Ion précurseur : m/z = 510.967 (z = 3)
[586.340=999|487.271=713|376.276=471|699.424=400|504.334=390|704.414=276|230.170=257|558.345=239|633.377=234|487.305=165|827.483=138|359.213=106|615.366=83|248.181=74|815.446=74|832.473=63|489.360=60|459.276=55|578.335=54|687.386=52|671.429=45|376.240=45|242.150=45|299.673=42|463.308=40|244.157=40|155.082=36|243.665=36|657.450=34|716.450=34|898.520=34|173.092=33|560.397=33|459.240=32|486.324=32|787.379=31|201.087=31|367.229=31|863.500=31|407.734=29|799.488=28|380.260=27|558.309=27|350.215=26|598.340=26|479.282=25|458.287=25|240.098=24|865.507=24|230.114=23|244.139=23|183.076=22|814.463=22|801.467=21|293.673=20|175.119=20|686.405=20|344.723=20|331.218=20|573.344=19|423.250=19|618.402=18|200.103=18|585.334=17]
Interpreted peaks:
int. AE-CO 173.092
int. AE-H2O 183.076
int. QA 200.103
int. AE 201.087
tag ion 230.170
int. LQ 242.150
y2-NH3 2+ 244.157
a1 331.218
b1 359.213
y1 376.276
y5-H2O 2+ 407.734
a2 459.276
y2-H2O 486.324
b2 487.271
y2-NH3 487.305
y2 504.334
a3 558.345
y8-NH3 2+ 578.335
b3 586.340
y3-H2O 615.366
y3 633.377
a4 671.429
y4-H2O 686.405
y4-NH3 687.386
b4 699.424
y4 704.414
a5 799.488
y5-H2O 814.463
y5-NH3 815.446
b5 827.483
y5 832.473
b6 898.520
Likeliest peptide: (tmt)-EQVLQAEQK(tmt)
Match confidence: confident, 99%
Elemental formula: C61[13C]8H117N15[15N]2O21
Theoretical neutral mass: 1529.8819 Da
Share of listed intensity explained: 84%
Bond coverage: 8 of 8
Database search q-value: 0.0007
Protein match: Mitochondrial proton/calcium exchanger protein (Letm1, P91927)
Position in protein: 824-832
Protein's organism: Drosophila melanogaster
Observed mass: 1529.879 Da
Order not fixed by the main ion series: none

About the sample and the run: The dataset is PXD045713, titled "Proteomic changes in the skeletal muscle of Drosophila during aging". Organism of origin: Drosophila melanogaster. Sample conditions: run type: fraction series; strain: w1118; material: thorax (skeletal muscle), male; mixed conditions: age 1 week and 8 weeks; fraction: 7. Digestion protease: trypsin. Note that the data were acquired on Orbitrap Fusion with HCD fragmentation.